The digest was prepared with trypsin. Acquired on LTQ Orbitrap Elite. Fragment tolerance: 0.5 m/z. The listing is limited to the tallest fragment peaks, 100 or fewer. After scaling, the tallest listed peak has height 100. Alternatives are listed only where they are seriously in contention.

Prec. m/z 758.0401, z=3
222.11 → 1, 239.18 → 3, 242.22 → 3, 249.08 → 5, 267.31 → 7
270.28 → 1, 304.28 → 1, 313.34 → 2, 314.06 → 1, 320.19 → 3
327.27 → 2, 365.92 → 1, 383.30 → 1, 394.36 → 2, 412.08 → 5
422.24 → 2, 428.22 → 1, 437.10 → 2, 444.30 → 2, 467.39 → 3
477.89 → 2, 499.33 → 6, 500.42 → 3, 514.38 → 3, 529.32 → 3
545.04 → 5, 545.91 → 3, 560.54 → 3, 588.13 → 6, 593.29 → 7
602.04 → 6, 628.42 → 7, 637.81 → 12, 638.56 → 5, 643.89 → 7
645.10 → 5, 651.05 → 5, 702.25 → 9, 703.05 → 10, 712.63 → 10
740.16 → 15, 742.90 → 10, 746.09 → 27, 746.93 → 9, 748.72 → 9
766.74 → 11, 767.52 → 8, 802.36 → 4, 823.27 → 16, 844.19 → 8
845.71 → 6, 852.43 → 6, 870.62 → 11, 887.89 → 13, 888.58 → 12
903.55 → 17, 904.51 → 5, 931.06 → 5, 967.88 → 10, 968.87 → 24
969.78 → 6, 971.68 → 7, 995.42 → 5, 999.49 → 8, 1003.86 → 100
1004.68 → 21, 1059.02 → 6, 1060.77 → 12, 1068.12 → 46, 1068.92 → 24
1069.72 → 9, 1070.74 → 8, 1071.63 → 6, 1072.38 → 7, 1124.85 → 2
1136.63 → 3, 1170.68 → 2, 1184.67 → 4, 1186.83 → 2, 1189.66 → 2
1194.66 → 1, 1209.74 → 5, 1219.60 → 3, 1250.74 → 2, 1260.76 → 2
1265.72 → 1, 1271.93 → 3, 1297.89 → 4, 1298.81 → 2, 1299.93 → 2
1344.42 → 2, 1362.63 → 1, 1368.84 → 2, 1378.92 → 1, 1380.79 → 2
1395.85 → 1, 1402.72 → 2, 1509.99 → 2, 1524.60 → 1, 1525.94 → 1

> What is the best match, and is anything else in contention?
  HEAEVQR(+10)DNLAEELESVAGR(+10): 99%

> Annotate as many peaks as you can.
1003.86 y18++, 1068.12 y19++, 903.55 y16++, 823.27 b14++, 887.89 b15++, 766.74 b13++, 870.62 y8+, 967.88 y17++, 712.63 y19+++, 702.25 b12++, 999.49 y9+, 267.31 b2+, 628.42 y6+, 602.04 b10++, 499.33 y5+, 931.06 b16++, 1297.89 y12+, 1184.67 b10-H2O+, 320.19 b3-H2O+, 242.22 y2+, 239.18 a2+, 467.39 b4+, 1298.81 y12+ isotope, 313.34 y3+

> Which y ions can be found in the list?
y2, y3, y5, y6, y8, y9, y12, y16, y17, y18 and y19.

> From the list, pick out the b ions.
b2, b4, b10, b12, b13, b14, b15 and b16.